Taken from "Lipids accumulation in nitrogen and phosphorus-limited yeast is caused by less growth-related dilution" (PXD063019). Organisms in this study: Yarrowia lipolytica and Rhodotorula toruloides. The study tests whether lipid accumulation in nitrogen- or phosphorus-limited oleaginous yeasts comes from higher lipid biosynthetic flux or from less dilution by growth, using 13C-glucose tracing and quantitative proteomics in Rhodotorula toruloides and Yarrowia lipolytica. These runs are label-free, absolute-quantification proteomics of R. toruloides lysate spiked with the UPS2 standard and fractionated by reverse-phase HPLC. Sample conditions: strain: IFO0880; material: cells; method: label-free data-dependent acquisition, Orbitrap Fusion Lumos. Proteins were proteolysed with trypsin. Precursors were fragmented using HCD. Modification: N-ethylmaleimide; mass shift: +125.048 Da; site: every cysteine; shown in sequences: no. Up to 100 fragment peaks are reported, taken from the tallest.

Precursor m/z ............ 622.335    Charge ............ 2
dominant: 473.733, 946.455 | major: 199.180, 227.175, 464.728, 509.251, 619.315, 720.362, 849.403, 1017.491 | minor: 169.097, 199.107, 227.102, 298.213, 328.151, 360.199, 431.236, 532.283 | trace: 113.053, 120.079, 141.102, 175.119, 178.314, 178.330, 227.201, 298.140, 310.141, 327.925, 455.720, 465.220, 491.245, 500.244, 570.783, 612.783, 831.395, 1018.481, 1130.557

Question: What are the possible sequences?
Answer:
- LLAPETSTAGQR - 0.99

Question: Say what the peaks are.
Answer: int AP-CO at 141.102, int AP at 169.097, y1 at 175.119, int PE-CO at 199.107, a2 at 199.180, int PE at 227.102, b2 at 227.175, int APE at 298.140, b3 at 298.213, int PET-H2O at 310.141, int PET at 328.151, y3 at 360.199, y4 at 431.236, y9-H2O++ at 464.728, y9-NH3++ at 465.220, y9++ at 473.733, y10-H2O++ at 500.244, y10++ at 509.251, y5 at 532.283, y6 at 619.315, y7 at 720.362, y8-H2O at 831.395, y8 at 849.403, y9 at 946.455, y10 at 1017.491

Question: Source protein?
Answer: DNA-directed RNA polymerase subunit (RHTO0S_03e08702g, A0A061AMJ1, Rhodotorula toruloides), residues 629 to 640 (not unique: other genes encoding it, 3).